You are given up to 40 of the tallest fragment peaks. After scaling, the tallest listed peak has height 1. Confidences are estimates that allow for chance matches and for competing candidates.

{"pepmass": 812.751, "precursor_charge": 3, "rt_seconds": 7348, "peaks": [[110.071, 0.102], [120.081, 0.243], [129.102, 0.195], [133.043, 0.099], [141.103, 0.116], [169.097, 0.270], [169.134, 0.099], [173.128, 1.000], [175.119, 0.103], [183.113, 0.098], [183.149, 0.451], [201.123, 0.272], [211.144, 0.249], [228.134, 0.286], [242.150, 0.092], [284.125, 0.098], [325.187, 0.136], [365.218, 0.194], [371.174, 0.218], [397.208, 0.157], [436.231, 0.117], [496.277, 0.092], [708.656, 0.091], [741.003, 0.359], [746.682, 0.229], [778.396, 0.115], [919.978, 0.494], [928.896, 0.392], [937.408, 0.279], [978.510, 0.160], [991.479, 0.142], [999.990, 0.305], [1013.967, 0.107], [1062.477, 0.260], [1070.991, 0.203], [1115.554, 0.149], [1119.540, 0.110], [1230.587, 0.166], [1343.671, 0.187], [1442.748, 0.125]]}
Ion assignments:
175.119	y1
436.231	y3
978.510	y8
1115.554	y9
1230.587	y10
1343.671	y11
1442.748	y12
919.978	y16²⁺
999.990	y17²⁺
228.134	b2
325.187	b3
991.479	y17-NH3²⁺
284.125	internal-PAD
371.174	internal-PIC[Carbamidomethyl]
397.208	internal-PADL
496.277	internal-PADLV
110.071	imm. H
120.081	imm. F
133.043	imm. C(cam)
Ranked matches:
* INPIC[Carbamidomethyl]PADLVIDHSIQVDFNR 0.99
Formula: C107H170N30O33S | Calculated mass: 2435.2267 Da | Backbone bonds with an ion: 11 of 20 | From protein: Cytoplasmic aconitate hydratase (ACO1, Q0VCU1) | Protein positions: 114-134 | Organism: Bos taurus | Residues whose order the peaks leave open: I1-N2, P6-L9, S14-D18, F19-N20

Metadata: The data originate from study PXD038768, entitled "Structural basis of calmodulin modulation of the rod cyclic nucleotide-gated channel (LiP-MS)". The sample was obtained from Bos taurus. Sample conditions: material: rod outer segment membranes. enzyme=trypsin. Acquisition details: instrument Orbitrap Exploris 480, fragmentation HCD.